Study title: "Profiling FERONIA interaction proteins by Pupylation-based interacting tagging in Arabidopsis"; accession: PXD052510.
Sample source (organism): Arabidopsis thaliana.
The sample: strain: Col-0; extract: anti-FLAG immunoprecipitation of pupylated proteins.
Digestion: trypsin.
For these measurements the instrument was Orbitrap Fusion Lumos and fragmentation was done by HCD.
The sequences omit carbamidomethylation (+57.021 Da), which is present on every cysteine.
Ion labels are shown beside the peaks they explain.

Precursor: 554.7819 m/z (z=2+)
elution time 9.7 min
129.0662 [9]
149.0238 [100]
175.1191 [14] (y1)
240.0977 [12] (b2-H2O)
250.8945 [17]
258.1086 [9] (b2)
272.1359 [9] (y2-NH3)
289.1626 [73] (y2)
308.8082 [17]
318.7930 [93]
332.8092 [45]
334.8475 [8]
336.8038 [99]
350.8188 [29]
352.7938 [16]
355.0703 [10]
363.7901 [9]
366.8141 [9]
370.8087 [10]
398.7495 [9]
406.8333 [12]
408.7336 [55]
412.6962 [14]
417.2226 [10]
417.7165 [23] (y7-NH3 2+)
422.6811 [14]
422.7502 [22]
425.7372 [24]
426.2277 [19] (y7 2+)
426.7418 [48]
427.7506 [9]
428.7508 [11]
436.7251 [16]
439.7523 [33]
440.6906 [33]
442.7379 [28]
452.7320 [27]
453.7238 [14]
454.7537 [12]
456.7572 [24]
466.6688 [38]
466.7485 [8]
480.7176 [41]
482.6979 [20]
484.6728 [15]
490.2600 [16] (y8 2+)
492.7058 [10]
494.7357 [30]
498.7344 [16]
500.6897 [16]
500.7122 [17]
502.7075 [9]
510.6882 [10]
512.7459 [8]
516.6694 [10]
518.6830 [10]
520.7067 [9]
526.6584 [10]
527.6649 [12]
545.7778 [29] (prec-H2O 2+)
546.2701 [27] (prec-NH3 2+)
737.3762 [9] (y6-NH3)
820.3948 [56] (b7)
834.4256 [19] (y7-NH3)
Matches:
1. EQPPRPN[Deamidated]NR (high)
Molecular formula: C45H73N17O16
Calculated monoisotopic mass: 1107.5421 Da
Bond coverage: 4 of 8
Order not fixed by the main ion series: P3-N7